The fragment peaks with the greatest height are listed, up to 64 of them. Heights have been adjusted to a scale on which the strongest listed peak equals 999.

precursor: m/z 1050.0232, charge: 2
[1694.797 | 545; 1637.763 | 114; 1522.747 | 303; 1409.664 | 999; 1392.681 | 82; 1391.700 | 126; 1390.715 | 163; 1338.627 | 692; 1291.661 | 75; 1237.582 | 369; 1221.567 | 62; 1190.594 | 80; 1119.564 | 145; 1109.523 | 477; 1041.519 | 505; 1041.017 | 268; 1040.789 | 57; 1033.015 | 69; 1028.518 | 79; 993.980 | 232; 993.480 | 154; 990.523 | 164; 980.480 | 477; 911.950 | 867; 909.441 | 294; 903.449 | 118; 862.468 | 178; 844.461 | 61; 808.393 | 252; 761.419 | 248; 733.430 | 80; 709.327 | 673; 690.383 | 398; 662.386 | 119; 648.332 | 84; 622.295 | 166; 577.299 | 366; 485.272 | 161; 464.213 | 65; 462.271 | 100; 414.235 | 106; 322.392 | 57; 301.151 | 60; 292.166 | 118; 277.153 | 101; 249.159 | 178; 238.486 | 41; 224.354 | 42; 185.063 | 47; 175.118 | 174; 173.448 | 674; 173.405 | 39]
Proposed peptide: IYKGDIATQEATVSGNFER
Assignment confidence: almost certain
Modified residues: none | Monoisotopic mass: 2098.0331 Da | Precursor mass error: -0.6 ppm | Matched intensity: 85% | Cleavages seen: 15 of 18 | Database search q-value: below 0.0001 | Measured neutral mass: 2098.032 Da | Order not shown by the fragments: G15-E18
What each peak is:
y13: 1409.664
y17^2: 911.950
y12: 1338.627
y6: 709.327
y16: 1694.797
precursor-17^2: 1041.519
y9: 980.480
y10: 1109.523
b6: 690.383
y11: 1237.582
b5: 577.299
y14: 1522.747
y8: 909.441
precursor-18^2: 1041.017
y7: 808.393
b7: 761.419
y18^2 isotope: 993.980
a2: 249.159
b8: 862.468
y1: 175.118
y5: 622.295
b9: 990.523
b13: 1390.715
y18^2: 993.480
b10: 1119.564
a6: 662.386
YK internal: 292.166
y15: 1637.763
KGDI internal: 414.235
b2: 277.153
b4: 462.271
b11: 1190.594
b12: 1291.661
YKGD internal: 464.213
b8-18: 844.461
KGD internal: 301.151

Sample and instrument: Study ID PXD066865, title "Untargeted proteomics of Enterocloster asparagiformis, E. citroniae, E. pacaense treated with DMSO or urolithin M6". The sample: material: cell lysate; treatment: vehicle (DMSO); time: 4 h. Cleavage enzyme: trypsin. Instrument of acquisition: Orbitrap Fusion.